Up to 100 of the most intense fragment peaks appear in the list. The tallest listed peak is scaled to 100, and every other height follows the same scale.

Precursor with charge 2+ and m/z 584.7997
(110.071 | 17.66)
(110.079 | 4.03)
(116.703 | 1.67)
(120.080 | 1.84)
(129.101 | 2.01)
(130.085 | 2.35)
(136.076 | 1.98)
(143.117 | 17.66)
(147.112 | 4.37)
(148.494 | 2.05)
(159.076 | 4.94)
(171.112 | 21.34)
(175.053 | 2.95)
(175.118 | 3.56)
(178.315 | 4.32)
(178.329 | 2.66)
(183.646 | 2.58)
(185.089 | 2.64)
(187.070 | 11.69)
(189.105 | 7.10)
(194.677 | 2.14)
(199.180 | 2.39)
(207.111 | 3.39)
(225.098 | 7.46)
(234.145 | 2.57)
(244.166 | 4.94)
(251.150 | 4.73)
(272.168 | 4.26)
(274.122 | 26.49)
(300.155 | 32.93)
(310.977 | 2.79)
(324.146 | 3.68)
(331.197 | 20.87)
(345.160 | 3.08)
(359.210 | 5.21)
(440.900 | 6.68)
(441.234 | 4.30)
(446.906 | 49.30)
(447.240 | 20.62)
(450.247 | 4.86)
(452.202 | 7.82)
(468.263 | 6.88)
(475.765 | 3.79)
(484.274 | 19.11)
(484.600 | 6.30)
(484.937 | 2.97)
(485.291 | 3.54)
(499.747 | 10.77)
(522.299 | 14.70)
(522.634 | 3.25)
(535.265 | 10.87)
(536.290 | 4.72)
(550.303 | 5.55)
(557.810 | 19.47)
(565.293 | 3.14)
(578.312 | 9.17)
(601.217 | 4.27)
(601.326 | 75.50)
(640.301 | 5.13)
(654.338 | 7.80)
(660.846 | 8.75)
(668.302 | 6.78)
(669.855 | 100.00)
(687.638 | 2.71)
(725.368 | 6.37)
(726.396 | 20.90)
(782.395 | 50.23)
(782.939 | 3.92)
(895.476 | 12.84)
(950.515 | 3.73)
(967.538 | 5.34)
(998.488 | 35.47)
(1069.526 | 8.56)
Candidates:
1. VACIGAWHPSK (firm)
Chemical formula: C53H81N15O13S | Precursor error: -0.9 ppm | Matched intensity: 33% | Bond coverage: 9 of 10
Peak labels:
y7 782.395
y9 998.488
b3 274.122
b2 171.112
y3 331.197
immonium H 110.071
a2 143.117
y8 895.476
y10^2+ 535.265
y9^2+ 499.747
y10 1069.526
GAWH internal 452.202
y5 654.338
y6 725.368
y4-H2O 450.247
y1 147.112
ACIG internal 345.160
y2 234.145
y1-NH3 130.085
y1-H2O 129.101

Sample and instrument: The study covers Yarrowia lipolytica and Rhodotorula toruloides. Sample details: strain: IFO0880; material: cells; method: label-free data-dependent acquisition, Orbitrap Fusion Lumos. Proteins were digested with trypsin. Fragmentation = HCD.